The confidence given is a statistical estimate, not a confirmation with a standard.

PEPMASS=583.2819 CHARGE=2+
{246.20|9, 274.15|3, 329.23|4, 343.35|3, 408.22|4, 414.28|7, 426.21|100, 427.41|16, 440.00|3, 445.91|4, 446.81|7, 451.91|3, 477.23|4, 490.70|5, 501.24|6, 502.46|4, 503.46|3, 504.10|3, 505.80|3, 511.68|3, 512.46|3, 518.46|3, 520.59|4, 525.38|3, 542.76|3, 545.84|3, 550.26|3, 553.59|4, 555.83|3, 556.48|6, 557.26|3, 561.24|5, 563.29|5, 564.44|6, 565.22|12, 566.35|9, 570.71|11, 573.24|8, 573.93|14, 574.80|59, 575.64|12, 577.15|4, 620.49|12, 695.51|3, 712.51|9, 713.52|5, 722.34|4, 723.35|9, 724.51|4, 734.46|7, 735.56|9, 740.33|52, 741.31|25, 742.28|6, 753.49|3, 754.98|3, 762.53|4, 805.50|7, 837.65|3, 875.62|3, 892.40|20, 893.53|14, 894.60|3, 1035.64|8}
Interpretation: C(+57.02)ISANGHPPGR
Confidence: 99%
Modifications: carbamidomethylation on C1
Error: +2.9 ppm
Intensity explained: 48%
Backbone bonds with an ion: 7 of 10
Neutral mass: 1164.549 Da
Order not shown by the fragments: C1-I2, P9-R11
Annotation:
{246.20|9 <a2>, 274.15|3 <b2>, 329.23|4 <y3>, 343.35|3 <?>, 408.22|4 <y4-H2O>, 414.28|7 <b4-H2O>, 426.21|100 <y4>, 427.41|16 <?>, 440.00|3 <?>, 445.91|4 <?>, 446.81|7 <?>, 451.91|3 <?>, 477.23|4 <?>, 490.70|5 <?>, 501.24|6 <?>, 502.46|4 <?>, 503.46|3 <?>, 504.10|3 <?>, 505.80|3 <?>, 511.68|3 <?>, 512.46|3 <?>, 518.46|3 <?>, 520.59|4 <?>, 525.38|3 <?>, 542.76|3 <?>, 545.84|3 <?>, 550.26|3 <?>, 553.59|4 <?>, 555.83|3 <?>, 556.48|6 <?>, 557.26|3 <?>, 561.24|5 <?>, 563.29|5 <y5>, 564.44|6 <?>, 565.22|12 <?>, 566.35|9 <?>, 570.71|11 <?>, 573.24|8 <?>, 573.93|14 <?>, 574.80|59 <?>, 575.64|12 <?>, 577.15|4 <?>, 620.49|12 <y6>, 695.51|3 <?>, 712.51|9 <?>, 713.52|5 <?>, 722.34|4 <b7-H2O>, 723.35|9 <b7-NH3>, 724.51|4 <b7-NH3 isotope>, 734.46|7 <y7>, 735.56|9 <?>, 740.33|52 <b7>, 741.31|25 <b7 isotope>, 742.28|6 <?>, 753.49|3 <?>, 754.98|3 <?>, 762.53|4 <?>, 805.50|7 <y8>, 837.65|3 <?>, 875.62|3 <?>, 892.40|20 <y9>, 893.53|14 <y9 isotope>, 894.60|3 <?>, 1035.64|8 <?>}

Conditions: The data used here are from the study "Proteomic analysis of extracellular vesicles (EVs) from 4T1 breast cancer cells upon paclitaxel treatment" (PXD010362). The material is from Mus musculus. Sample conditions: strain: 4T1; material: extracellular vesicles; treatment: vehicle (cremophor); time: 72 h; medium: EV-depleted medium with 5% FBS. The measurements were made on LTQ Orbitrap Elite. Fragment masses are of low resolution, good to about 0.5 m/z.